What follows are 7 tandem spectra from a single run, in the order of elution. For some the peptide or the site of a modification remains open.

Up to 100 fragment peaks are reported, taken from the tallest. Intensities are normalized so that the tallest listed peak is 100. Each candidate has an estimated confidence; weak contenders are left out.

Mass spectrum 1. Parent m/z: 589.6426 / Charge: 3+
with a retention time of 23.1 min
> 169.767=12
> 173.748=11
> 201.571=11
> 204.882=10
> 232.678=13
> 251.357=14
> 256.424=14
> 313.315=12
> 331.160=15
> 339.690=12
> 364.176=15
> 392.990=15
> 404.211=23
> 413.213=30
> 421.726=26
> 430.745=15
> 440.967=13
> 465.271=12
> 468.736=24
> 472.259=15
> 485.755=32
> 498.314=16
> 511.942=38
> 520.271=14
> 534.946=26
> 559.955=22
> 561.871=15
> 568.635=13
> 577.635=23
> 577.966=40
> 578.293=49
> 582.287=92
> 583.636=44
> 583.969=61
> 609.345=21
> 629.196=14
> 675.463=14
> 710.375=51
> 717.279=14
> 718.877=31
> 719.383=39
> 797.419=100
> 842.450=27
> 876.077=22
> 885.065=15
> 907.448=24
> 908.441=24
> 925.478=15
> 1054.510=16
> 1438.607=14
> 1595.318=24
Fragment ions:
m/z 331.160: y4
m/z 413.213: b7-NH3++
m/z 421.726: b7++
m/z 485.755: b8++
m/z 498.314: b4
m/z 520.271: b9-H2O++
m/z 582.287: y7
m/z 583.636: p-H2O+++
m/z 583.969: p-NH3+++
m/z 710.375: y8
m/z 718.877: b13++
m/z 719.383: b13++ isotope
m/z 797.419: y9
m/z 842.450: b7
m/z 907.448: y10-H2O
m/z 908.441: y10-NH3
m/z 925.478: y10
m/z 1054.510: y11
Potential peptides: {"RNKVSQEQSKPPGPSGA": "90%"}

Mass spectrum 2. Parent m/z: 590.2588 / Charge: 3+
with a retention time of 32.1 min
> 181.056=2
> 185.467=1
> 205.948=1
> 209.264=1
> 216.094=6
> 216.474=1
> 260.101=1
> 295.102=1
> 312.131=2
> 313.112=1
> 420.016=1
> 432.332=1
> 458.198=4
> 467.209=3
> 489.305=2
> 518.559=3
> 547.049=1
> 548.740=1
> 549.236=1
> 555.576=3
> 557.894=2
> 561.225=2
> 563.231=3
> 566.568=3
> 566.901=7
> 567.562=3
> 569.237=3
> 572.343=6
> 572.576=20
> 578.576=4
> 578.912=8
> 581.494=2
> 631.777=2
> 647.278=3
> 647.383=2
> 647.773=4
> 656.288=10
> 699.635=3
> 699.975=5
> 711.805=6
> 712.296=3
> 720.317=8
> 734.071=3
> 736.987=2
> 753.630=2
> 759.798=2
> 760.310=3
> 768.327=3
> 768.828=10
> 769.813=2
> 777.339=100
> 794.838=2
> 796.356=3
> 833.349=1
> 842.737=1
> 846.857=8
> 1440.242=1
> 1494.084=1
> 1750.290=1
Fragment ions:
m/z 312.131: b3-H2O
m/z 313.112: b3-NH3
m/z 458.198: b4
m/z 467.209: y7++
m/z 518.559: y12+++
m/z 548.740: y8++
m/z 647.278: y10-H2O++
m/z 647.773: y10-NH3++
m/z 656.288: y10++
m/z 711.805: y11-NH3++
m/z 720.317: y11++
m/z 768.327: y12-H2O++
m/z 768.828: y12-NH3++
m/z 777.339: y12++
m/z 796.356: y6
Potential peptides: {"SQNQQSYHSQRENY": "90%"}

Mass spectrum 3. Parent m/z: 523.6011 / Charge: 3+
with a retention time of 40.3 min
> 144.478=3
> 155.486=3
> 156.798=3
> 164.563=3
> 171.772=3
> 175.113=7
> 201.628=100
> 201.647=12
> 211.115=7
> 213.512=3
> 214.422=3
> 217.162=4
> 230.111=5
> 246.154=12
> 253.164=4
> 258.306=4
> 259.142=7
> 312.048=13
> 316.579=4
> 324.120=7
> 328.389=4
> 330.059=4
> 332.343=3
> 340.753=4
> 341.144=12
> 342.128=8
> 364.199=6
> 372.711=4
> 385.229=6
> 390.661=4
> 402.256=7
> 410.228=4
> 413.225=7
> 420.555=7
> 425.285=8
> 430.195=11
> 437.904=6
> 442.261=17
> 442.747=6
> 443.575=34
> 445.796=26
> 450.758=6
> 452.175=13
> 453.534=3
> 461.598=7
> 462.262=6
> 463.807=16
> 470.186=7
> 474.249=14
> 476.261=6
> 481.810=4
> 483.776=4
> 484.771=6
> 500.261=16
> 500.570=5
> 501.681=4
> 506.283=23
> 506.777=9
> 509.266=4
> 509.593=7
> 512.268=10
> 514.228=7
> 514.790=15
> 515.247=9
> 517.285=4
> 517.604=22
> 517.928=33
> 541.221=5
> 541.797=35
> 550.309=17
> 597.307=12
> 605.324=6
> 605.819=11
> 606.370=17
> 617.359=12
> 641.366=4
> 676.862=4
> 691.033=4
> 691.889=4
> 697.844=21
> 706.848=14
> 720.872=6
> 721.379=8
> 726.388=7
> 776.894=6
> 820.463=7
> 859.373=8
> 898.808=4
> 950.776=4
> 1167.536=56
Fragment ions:
m/z 259.142: y4++
m/z 324.120: b3-H2O
m/z 342.128: b3
m/z 364.199: y6-NH3++
m/z 372.711: y6++
m/z 385.229: y3-NH3
m/z 402.256: y3
m/z 413.225: int. QRQ
m/z 430.195: int. ETQA
m/z 443.575: y11+++
m/z 450.758: y7++
m/z 452.175: b4-H2O
m/z 470.186: b4
m/z 500.261: y4-NH3
m/z 506.283: y8-NH3++
m/z 514.790: y8++
m/z 517.285: y4
m/z 517.604: p-H2O+++
m/z 517.928: p-NH3+++
m/z 541.221: b5
m/z 541.797: y9-NH3++
m/z 550.309: y9++
m/z 605.324: y10-H2O++
m/z 605.819: y10-NH3++
m/z 697.844: b12++
m/z 720.872: y12-NH3++
m/z 721.379: y12-NH3++ isotope
m/z 726.388: y6-H2O
m/z 1167.536: b10
Potential peptides: {"[-17.0265]-QETQAQRQVDARR": "99%"}

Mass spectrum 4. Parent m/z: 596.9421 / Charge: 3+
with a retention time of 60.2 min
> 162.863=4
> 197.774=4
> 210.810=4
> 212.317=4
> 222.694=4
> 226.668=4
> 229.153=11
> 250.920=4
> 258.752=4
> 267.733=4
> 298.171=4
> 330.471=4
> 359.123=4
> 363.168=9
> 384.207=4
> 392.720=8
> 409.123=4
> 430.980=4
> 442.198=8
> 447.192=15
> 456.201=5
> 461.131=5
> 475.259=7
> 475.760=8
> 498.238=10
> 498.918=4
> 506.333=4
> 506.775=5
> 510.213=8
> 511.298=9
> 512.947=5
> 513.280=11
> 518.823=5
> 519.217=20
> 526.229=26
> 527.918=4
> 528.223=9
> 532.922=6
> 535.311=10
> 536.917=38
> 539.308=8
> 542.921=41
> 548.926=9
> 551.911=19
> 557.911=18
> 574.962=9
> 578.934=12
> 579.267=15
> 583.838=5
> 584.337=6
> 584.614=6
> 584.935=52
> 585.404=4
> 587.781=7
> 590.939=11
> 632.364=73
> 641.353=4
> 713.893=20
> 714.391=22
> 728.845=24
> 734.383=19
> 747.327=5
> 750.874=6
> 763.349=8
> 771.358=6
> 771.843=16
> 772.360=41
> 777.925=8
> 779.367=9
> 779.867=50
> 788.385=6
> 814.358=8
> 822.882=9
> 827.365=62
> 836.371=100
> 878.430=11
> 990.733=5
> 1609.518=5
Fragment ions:
m/z 447.192: b9-H2O++
m/z 456.201: b9++
m/z 519.217: b11-H2O++
m/z 528.223: b11++
m/z 548.926: y15+++
m/z 590.939: p-H2O+++
m/z 728.845: y13++
m/z 734.383: y6
m/z 771.843: b15++
m/z 772.360: y14++
m/z 822.882: y15++
m/z 827.365: b16-H2O++
m/z 836.371: b16++
m/z 878.430: y8
Potential peptides: {"SGTSSDRGYGSPRYAEV": "90%"}

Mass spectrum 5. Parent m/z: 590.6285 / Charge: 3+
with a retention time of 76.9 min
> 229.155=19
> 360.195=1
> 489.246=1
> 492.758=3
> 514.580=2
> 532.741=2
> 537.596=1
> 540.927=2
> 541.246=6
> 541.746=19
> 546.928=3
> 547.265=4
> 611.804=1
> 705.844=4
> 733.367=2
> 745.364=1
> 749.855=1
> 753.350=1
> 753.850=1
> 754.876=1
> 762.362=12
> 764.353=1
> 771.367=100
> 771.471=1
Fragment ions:
m/z 229.155: y2
m/z 360.195: y3
m/z 611.804: b11++
m/z 705.844: b13++
m/z 733.367: b7-H2O
m/z 762.362: b14-H2O++
m/z 771.367: b14++
Potential peptides: {"HADKLGEKVEDSTMPI": "60%"}

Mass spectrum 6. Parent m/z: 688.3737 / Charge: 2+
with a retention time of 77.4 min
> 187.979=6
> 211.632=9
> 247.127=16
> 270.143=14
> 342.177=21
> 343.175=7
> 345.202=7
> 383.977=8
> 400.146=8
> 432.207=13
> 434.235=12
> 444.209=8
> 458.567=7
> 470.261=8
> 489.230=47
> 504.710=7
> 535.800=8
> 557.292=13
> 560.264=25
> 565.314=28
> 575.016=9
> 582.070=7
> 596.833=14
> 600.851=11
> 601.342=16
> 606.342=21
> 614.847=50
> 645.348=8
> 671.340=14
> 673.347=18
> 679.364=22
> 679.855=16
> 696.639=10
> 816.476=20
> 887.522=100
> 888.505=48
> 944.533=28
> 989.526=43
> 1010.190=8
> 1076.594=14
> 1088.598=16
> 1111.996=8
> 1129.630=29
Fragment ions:
m/z 247.127: y2
m/z 270.143: b3-H2O
m/z 342.177: int. GGQV
m/z 432.207: y4
m/z 470.261: b5-H2O
m/z 489.230: y5
m/z 535.800: y11-H2O++
m/z 557.292: b6-H2O
m/z 560.264: y6
m/z 565.314: b12++
m/z 601.342: y12++
m/z 606.342: b13-NH3++
m/z 614.847: b13++
m/z 673.347: y7
m/z 679.364: p-H2O++
m/z 679.855: p-NH3++
m/z 816.476: b8
m/z 887.522: b9
m/z 944.533: b10
m/z 989.526: y10
m/z 1088.598: y11
m/z 1129.630: b12
Potential peptides: {"SSLVTSKLAGGQVE": "99%"}

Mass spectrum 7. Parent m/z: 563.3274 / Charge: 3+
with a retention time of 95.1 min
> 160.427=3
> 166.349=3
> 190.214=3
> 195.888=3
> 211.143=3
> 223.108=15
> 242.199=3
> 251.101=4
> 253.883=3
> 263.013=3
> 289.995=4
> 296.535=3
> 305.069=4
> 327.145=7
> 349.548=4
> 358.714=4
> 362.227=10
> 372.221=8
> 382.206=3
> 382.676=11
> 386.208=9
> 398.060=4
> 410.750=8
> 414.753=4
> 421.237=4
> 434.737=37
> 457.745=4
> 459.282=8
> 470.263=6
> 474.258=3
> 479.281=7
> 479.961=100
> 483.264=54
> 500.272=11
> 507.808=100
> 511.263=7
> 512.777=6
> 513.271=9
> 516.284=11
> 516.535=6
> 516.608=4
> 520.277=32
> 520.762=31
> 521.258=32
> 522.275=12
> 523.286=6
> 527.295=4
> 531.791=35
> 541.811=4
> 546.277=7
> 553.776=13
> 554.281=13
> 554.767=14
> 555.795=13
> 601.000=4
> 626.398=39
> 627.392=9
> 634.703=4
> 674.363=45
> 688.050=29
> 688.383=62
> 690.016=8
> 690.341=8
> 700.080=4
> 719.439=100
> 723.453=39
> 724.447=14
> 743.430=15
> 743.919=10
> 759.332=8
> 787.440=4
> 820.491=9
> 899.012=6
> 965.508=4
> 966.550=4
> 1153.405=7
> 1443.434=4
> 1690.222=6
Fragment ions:
m/z 211.143: int. PI
m/z 223.108: a2
m/z 251.101: b2
m/z 362.227: y7++
m/z 386.208: b7++
m/z 410.750: y8++
m/z 434.737: b8++
m/z 459.282: y9++
m/z 474.258: b9-H2O++
m/z 479.961: y14+++
m/z 483.264: b9++
m/z 507.808: y10++
m/z 531.791: b10++
m/z 626.398: y6
m/z 674.363: b6
m/z 719.439: y14++
m/z 723.453: y7
m/z 820.491: y8
m/z 965.508: b9
Potential peptides: {"SYPARVPPPPPIARAV": "90%"}

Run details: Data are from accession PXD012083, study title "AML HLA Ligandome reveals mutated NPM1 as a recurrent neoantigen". This one is from Homo sapiens. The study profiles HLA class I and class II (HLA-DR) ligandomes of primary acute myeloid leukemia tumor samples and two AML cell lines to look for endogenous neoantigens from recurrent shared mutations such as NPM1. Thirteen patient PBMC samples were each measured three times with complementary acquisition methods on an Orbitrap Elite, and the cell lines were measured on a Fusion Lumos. Sample details: material: peripheral blood mononuclear cells; clinical group: acute myeloid leukemia; extract: HLA-bound peptides (immunoprecipitation). No enzymatic digestion preceded the measurement of these peptides. Peptide fragmentation: CID.